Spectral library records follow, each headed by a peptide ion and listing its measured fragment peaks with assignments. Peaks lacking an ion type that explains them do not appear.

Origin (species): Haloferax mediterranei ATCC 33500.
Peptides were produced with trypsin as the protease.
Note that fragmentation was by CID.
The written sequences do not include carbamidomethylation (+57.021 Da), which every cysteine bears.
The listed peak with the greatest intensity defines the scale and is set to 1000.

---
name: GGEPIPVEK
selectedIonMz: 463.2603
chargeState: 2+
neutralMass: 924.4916
ions:
  - [115.0493, 1000, "b2"]
  - [472.2755, 717, "y4"]
  - [682.4110, 704, "y6"]
  - [102.0539, 549, "imm E"]
  - [244.0935, 413, "b3"]
  - [341.7073, 246, "y6 2+"]
  - [216.0969, 191, "a3"]
  - [183.1481, 167, "int(PI-CO)"]
  - [87.0548, 124, "a2"]
  - [86.0942, 112, "imm L/I"]
  - [147.1124, 78, "y1"]
  - [276.1515, 68, "y2"]
  - [585.3576, 63, "y5"]
  - [326.1686, 55, "int(PVE)"]
  - [454.7425, 47, "precursor-NH3 2+"]
  - [341.1467, 46, "b4"]
  - [397.2191, 44, "y7-H2O 2+"]
  - [211.1440, 43, "int(PI)"]
  - [258.1433, 39, "y2-H2O"]
  - [375.2174, 37, "y3"]
  - [70.0621, 33, "imm P"]
  - [454.2391, 26, "precursor-H2O 2+"]
  - [187.0690, 21, "int(GE)"]
Confidence: 0.90

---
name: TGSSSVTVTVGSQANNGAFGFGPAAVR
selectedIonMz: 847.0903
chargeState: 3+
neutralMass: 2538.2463
ions:
  - [570.3318, 1000, "y6"]
  - [774.4176, 889, "y8"]
  - [921.4879, 813, "y9"]
  - [513.3099, 686, "y5"]
  - [274.1866, 629, "y2"]
  - [701.3389, 588, "b8-H2O"]
  - [175.1189, 514, "y1"]
  - [120.0808, 509, "imm F"]
  - [461.2498, 432, "y9 2+"]
  - [911.4501, 386, "y19 2+ 13C"]
  - [602.2819, 366, "b7-H2O"]
  - [501.2307, 363, "b6-H2O"]
  - [901.4518, 352, "b10-H2O"]
  - [519.2356, 334, "b6"]
  - [719.3564, 330, "b8"]
  - [717.3970, 306, "y7"]
  - [802.3968, 302, "b9-H2O"]
  - [1049.5425, 276, "y11"]
  - [243.1065, 256, "int(NGA)"]
  - [145.0583, 248, "int(GS)"]
  - [74.0601, 239, "a1"]
  - [992.5197, 234, "y10"]
  - [258.1427, 228, "int(TVG)"]
  - [910.9549, 217, "y19 2+"]
  - [1002.4842, 212, "y21-NH3 2+"]
  - [919.4606, 206, "b10"]
  - [1173.5487, 191, "b13-H2O"]
  - [582.3065, 186, "y12 2+"]
Confidence: 0.99

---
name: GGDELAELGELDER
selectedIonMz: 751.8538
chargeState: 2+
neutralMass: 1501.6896
ions:
  - [718.3386, 1000, "y6"]
  - [472.2033, 433, "b5"]
  - [1031.5006, 428, "y9"]
  - [960.4696, 382, "y8"]
  - [831.4241, 285, "y7"]
  - [543.2423, 280, "b6"]
  - [359.1207, 233, "b4"]
  - [304.1622, 222, "y2"]
  - [785.3705, 217, "b8"]
  - [672.2853, 207, "b7"]
  - [444.2085, 192, "a5"]
  - [532.2744, 187, "y4"]
  - [1144.5828, 160, "y10"]
  - [230.0746, 153, "b3"]
  - [341.1071, 116, "b4-H2O"]
  - [654.2729, 103, "b7-H2O"]
  - [175.1191, 100, "y1"]
  - [331.1230, 99, "a4"]
  - [454.1924, 85, "b5-H2O"]
  - [419.1906, 82, "y3"]
  - [743.3376, 82, "precursor-NH3 2+"]
  - [742.8417, 77, "precursor-H2O 2+"]
  - [525.2278, 75, "b6-H2O"]
  - [102.0544, 73, "imm E"]
  - [661.3103, 70, "y5"]
  - [757.3712, 65, "a8"]
  - [86.0962, 59, "imm L/I"]
  - [767.3561, 51, "b8-H2O"]
  - [115.0509, 51, "b2"]
  - [644.2892, 49, "y5-NH3"]
  - [302.1006, 49, "int(GDE)"]
  - [243.1336, 39, "int(EL)"]
Confidence: 0.99

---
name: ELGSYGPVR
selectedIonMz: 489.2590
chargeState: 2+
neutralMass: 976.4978
ions:
  - [428.2606, 1000, "y4"]
  - [215.1386, 657, "a2"]
  - [735.3812, 598, "y7"]
  - [591.3256, 467, "y5"]
  - [243.1329, 268, "b2"]
  - [197.1278, 248, "int(PV)"]
  - [117.0644, 219, "int(GS-CO)"]
  - [371.2382, 214, "y3"]
  - [175.1169, 213, "y1"]
  - [136.0757, 209, "imm Y"]
  - [225.1234, 175, "b2-H2O"]
  - [86.0952, 172, "imm L/I"]
  - [369.1759, 165, "b4-H2O"]
  - [678.3552, 127, "y6"]
  - [480.2532, 113, "precursor-H2O 2+"]
  - [296.1650, 109, "y5 2+"]
  - [254.1490, 86, "int(GPV)"]
  - [589.2533, 80, "b6-H2O"]
  - [102.0546, 75, "a1"]
  - [145.0617, 73, "int(GS)"]
  - [532.2347, 71, "b5-H2O"]
  - [70.0642, 52, "imm P"]
  - [251.1013, 50, "int(SY)"]
  - [574.2899, 49, "y5-NH3"]
  - [274.1921, 40, "y2"]
  - [368.1973, 38, "y7 2+"]
  - [830.4447, 37, "y8-H2O"]
  - [155.0792, 33, "int(GP)"]
  - [848.4678, 30, "y8"]
  - [282.1432, 30, "b3-H2O"]
  - [359.1918, 26, "y7-H2O 2+"]
  - [300.1531, 26, "b3"]
Confidence: 0.99

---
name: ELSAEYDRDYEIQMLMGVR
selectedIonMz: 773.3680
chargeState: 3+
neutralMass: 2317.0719
ions:
  - [86.0953, 1000, "imm L/I"]
  - [215.1378, 646, "a2"]
  - [1038.4785, 476, "y17 2+"]
  - [706.3779, 366, "y6"]
  - [834.4276, 338, "y7"]
  - [136.0746, 251, "imm Y"]
  - [462.2506, 236, "y4"]
  - [575.3306, 212, "y5"]
  - [243.1357, 207, "b2"]
  - [101.0713, 196, "imm Q"]
  - [331.2103, 173, "y3"]
  - [72.0801, 162, "imm V"]
  - [686.2858, 159, "b11 2+"]
  - [84.0442, 156, "imm E-H2O"]
  - [312.1557, 134, "b3-H2O"]
  - [245.1335, 124, "int(ML)"]
  - [994.9462, 112, "y16 2+"]
  - [1353.5610, 108, "b11-H2O"]
  - [959.9434, 108, "y15 2+ 13C"]
  - [1371.5701, 93, "b11"]
  - [383.1916, 78, "b4-H2O"]
  - [817.4053, 73, "y7-NH3"]
  - [104.0540, 71, "imm M"]
  - [947.5213, 70, "y8"]
  - [512.2285, 68, "b5-H2O"]
  - [217.1382, 66, "int(ML-CO)"]
  - [959.4462, 64, "y15 2+"]
  - [798.3430, 62, "b13-NH3 2+"]
  - [225.1230, 61, "b2-H2O"]
  - [102.0551, 59, "a1"]
  - [742.8248, 57, "b12 2+"]
  - [417.7197, 51, "y7 2+"]
Confidence: 0.99